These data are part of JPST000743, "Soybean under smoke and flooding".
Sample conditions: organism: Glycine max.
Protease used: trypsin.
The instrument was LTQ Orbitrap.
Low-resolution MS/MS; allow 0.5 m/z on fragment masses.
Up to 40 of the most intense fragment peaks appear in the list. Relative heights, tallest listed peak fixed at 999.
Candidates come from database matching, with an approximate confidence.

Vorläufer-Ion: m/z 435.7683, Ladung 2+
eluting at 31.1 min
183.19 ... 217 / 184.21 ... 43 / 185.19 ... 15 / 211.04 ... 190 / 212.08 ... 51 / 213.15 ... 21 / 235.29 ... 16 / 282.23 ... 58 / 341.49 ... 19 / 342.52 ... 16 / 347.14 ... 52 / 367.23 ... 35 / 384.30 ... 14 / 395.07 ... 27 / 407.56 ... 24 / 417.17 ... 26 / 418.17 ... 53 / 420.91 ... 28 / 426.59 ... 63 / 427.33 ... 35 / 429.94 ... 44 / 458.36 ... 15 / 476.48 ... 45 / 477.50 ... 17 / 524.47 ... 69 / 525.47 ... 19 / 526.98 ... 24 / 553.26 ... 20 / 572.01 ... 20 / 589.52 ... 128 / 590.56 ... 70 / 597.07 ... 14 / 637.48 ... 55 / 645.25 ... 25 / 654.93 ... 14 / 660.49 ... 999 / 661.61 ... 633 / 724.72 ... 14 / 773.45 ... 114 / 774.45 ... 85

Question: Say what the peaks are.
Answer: 183.19 is a2, 211.04 is b2, 282.23 is b3, 347.14 is y3, 476.48 is y4, 477.50 is y4 iso1, 524.47 is b5, 525.47 is b5 iso1, 589.52 is y5, 637.48 is b6, 660.49 is y6, 773.45 is y7

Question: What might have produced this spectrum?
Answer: PLAIELSK (probable)

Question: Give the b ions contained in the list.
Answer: b2, b3, b5 and b6.

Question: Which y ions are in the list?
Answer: y3, y4, y5, y6 and y7.

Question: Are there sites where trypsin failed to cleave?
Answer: No missed sites.